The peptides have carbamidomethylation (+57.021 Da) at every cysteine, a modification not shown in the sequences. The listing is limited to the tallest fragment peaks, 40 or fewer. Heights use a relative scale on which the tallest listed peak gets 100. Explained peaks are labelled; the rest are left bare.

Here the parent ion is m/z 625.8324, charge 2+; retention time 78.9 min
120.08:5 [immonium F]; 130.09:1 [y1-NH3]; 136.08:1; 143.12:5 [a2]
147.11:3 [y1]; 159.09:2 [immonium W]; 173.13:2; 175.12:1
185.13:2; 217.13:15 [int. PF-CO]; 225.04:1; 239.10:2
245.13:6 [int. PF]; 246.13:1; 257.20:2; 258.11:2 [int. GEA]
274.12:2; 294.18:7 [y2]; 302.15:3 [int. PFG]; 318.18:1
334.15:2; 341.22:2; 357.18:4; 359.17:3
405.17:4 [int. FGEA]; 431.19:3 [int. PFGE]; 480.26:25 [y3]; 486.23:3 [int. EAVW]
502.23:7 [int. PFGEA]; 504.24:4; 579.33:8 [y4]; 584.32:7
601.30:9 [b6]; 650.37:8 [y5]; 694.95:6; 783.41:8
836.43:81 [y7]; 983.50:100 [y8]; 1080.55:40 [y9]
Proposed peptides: {"GIPFGEAVWFK": "99%"}
Modified residues: none
Monoisotopic mass: 1249.6495 Da
Precursor error: +0.6 ppm
Explained intensity: 87%
Bonds covered: 8 of 10
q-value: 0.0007
Precursor neutral mass: 1249.650 Da

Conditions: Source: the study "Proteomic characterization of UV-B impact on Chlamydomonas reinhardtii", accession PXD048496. In terms of species, the sample is from Chlamydomonas reinhardtii. The proteins were cleaved with trypsin. The instrument used was Q Exactive HF.